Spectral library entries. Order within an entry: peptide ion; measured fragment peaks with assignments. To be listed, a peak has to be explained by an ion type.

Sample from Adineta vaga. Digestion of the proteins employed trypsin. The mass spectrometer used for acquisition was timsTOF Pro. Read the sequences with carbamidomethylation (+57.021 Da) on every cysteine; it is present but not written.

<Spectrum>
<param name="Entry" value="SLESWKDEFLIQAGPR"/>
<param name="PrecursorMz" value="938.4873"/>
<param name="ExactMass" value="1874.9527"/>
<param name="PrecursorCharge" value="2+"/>
<mz>312.164 329.193 330.166 399.189 400.227 417.201 511.264 528.291 575.284 585.265 603.282 637.352 641.375 731.377 754.456 773.907 838.425 838.930 846.402 901.524 929.484 929.977 975.445 1030.570 1145.598 1273.688 1348.689</mz>
<intensity>16 15 31 17 19 40 10 62 39 27 23 27 88 15 57 65 34 40 55 48 29 45 22 30 100 40 11</intensity>
<assignment>"y3-NH3" "y3" "b3" "b4-H2O" "y4" "b4" "y5-NH3" "y5" "a5" "b5-H2O" "b5" "y11 2+" "y6" "b6" "y7" "y13 2+" "y14 2+" "y14 2+ 13C" "b7" "y8" "precursor-H2O 2+" "precursor-NH3 2+" "b8" "y9" "y10" "y11" "b11"</assignment>
</Spectrum>
Conf.: almost certain, 99%

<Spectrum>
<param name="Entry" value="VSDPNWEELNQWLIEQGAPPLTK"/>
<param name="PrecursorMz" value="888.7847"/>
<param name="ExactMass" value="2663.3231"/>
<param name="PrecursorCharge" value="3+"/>
<mz>371.192 458.298 527.224 555.351 626.388 676.887 683.407 794.441 811.471 922.503 940.511 1053.596 1070.480 1166.681 1184.525 1312.585</mz>
<intensity>4 6 3 100 15 3 62 7 29 5 36 32 13 8 3 10</intensity>
<assignment>"IEQ internal" "y4" "PNWE internal" "y5" "y6" "y12 2+" "y7" "y8-NH3" "y8" "y9-H2O" "y9" "y10" "b9" "y11" "b10" "b11"</assignment>
</Spectrum>
Conf.: almost certain, 99%